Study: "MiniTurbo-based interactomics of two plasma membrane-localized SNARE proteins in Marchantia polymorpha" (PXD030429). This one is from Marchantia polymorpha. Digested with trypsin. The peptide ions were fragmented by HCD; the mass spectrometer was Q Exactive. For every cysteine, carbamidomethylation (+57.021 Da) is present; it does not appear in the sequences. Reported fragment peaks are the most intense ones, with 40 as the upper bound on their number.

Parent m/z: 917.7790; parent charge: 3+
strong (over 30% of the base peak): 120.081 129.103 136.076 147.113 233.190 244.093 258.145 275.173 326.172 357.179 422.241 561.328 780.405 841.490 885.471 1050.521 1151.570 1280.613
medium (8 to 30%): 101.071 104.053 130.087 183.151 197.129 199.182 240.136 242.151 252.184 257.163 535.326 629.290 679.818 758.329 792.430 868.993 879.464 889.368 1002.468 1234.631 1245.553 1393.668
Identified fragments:
y1 +K: 147.113
y2 +Q: 275.173
y3 +F: 422.241
y4 +I: 535.326
y6 +EQ: 792.430
y7 +S: 879.464
y9 +GN: 1050.521
y10 +T: 1151.570
y11 +E: 1280.613
b6: 629.290
b7 +E: 758.329
b8 +M: 889.368
b9 +I: 1002.468
b11 +DQ: 1245.553
b12^2 +L: 679.818
y1-H2O: 129.103
y1-NH3: 130.087
y2-H2O: 257.163
y2-NH3: 258.145
internal-QL: 242.151
internal-DQ: 244.093
internal-IDQ: 357.179
Q immonium: 101.071
M immonium: 104.053
F immonium: 120.081
Proposed peptide: GQKADEEMIDQLIETGNSEQIFQK (99%)
Modified residues: none; Formula: C116H187N31O44S; Calculated mass: 2750.3069 Da; Organism: Marchantia polymorpha; Precursor neutral mass: 2750.315 Da; Cleavage: one end was not made by the enzyme; Residues the ladder does not order: G1-E6, D10-Q11, G16-N17, E19-Q20